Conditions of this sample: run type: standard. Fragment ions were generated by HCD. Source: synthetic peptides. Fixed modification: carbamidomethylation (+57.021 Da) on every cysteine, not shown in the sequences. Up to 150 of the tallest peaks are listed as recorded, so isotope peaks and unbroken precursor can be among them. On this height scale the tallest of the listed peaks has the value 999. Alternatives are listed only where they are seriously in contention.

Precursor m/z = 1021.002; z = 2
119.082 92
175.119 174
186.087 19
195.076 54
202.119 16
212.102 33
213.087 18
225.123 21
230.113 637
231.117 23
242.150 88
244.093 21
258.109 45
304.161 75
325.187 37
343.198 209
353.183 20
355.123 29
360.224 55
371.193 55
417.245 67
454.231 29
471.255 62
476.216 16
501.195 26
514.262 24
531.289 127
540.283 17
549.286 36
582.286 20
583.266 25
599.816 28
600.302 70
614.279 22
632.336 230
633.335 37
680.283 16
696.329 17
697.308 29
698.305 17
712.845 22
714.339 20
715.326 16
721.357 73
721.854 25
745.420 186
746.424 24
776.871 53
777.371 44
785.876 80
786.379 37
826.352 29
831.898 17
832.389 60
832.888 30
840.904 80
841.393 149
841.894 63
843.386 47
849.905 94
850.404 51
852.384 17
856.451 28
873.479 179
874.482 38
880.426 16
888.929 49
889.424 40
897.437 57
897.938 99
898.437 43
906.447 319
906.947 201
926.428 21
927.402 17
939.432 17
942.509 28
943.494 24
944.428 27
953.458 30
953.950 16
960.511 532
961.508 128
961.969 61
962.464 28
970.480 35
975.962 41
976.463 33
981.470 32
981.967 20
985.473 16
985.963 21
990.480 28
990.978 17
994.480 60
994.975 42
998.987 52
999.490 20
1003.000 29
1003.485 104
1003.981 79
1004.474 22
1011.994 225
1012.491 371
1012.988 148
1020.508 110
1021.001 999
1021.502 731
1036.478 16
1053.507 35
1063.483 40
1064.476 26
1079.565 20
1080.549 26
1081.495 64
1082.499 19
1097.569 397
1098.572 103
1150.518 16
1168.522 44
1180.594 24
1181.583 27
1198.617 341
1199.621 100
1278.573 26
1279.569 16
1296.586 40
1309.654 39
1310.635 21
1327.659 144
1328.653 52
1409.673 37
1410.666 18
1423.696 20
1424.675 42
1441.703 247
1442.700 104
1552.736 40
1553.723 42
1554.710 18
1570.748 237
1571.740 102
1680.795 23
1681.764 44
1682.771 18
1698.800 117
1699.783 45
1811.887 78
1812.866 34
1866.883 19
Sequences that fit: {"TQLQENETHSQLTNLER": "almost certain"}
Elemental formula: C83H137N27O33
Calculated monoisotopic mass: 2039.9872 Da
Backbone bonds with an ion: 16 of 16
Precursor neutral mass: 2039.989 Da
Order not fixed by the main ion series: none
Annotation:
175.119 → y1
304.161 → y2
417.245 → y3
531.289 → y4
632.336 → y5
745.420 → y6
873.479 → y7
960.511 → y8
1097.569 → y9
549.286 → y9(2+)
1198.617 → y10
599.816 → y10(2+)
1327.659 → y11
1441.703 → y12
721.357 → y12(2+)
1570.748 → y13
785.876 → y13(2+)
1698.800 → y14
849.905 → y14(2+)
1811.887 → y15
906.447 → y15(2+)
970.480 → y16(2+)
230.113 → b2
343.198 → b3
471.255 → b4
600.302 → b5
714.339 → b6
843.386 → b7
944.428 → b8
1081.495 → b9
1168.522 → b10
1296.586 → b11
1409.673 → b12
1866.883 → b16
514.262 → y4-17
856.451 → y7-17
1079.565 → y9-18
1080.549 → y9-17
540.283 → y9-18(2+)
1181.583 → y10-17
1309.654 → y11-18
1310.635 → y11-17
1423.696 → y12-18
1424.675 → y12-17
712.845 → y12-17(2+)
1552.736 → y13-18
1553.723 → y13-17
776.871 → y13-18(2+)
1680.795 → y14-18
1681.764 → y14-17
840.904 → y14-18(2+)
841.393 → y14-17(2+)
897.437 → y15-18(2+)
897.938 → y15-17(2+)
961.969 → y16-17(2+)
212.102 → b2-18
213.087 → b2-17
325.187 → b3-18
454.231 → b4-17
582.286 → b5-18
583.266 → b5-17
696.329 → b6-18
697.308 → b6-17
826.352 → b7-17
926.428 → b8-18
927.402 → b8-17
1063.483 → b9-18
1150.518 → b10-18
1278.573 → b11-18
202.119 → a2
1011.994 → prec-18(2+)
1012.491 → prec-17(2+)
1021.001 → prec(2+)
242.150 → int QL
244.093 → int EN
258.109 → int QE
353.183 → int LQE-18
371.193 → int LQE
501.195 → int QENE
231.117 → b2 isotope
633.335 → y5 isotope
698.305 → b6-17 isotope
721.854 → y12(2+) isotope
746.424 → y6 isotope
777.371 → y13-18(2+) isotope
786.379 → y13(2+) isotope
841.894 → y14-17(2+) isotope
850.404 → y14(2+) isotope
874.482 → y7 isotope
898.437 → y15-17(2+) isotope
906.947 → y15(2+) isotope
961.508 → y8 isotope
962.464 → y16-17(2+) isotope
1012.988 → prec-17(2+) isotope
1021.502 → prec(2+) isotope
1082.499 → b9 isotope
1098.572 → y9 isotope
1199.621 → y10 isotope
1279.569 → b11-18 isotope
1328.653 → y11 isotope
1410.666 → b12 isotope
1442.700 → y12 isotope
1571.740 → y13 isotope
1682.771 → y14-17 isotope